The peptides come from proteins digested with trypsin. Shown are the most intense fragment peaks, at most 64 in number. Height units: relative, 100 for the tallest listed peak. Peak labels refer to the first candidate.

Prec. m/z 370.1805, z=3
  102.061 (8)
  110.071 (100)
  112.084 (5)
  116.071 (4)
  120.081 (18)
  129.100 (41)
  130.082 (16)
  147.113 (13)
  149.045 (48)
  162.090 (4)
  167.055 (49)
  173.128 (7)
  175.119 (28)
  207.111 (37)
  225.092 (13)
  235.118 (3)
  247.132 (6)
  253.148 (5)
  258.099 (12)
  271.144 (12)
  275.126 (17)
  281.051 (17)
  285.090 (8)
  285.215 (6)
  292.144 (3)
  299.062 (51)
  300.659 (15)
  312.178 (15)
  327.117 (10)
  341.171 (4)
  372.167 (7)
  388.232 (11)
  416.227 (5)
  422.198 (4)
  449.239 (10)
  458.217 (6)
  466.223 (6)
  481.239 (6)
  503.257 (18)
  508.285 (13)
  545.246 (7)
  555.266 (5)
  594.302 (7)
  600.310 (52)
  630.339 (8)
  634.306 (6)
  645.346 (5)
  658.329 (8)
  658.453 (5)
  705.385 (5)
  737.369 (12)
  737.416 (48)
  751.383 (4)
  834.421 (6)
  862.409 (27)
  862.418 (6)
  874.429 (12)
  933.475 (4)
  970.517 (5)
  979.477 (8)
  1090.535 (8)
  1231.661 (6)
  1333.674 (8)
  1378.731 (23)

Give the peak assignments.
175.119 = y1, 388.232 = y3, 503.257 = y4, 600.310 = y5, 300.659 = y5^2, 737.369 = y6, 874.429 = y7, 341.171 = y8^3, 372.167 = b3, 292.144 = y5-NH3^2, 207.111 = a2, 110.071 = imm(H), 120.081 = imm(F)

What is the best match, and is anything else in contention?
SFHHPDNVR, probability 0.99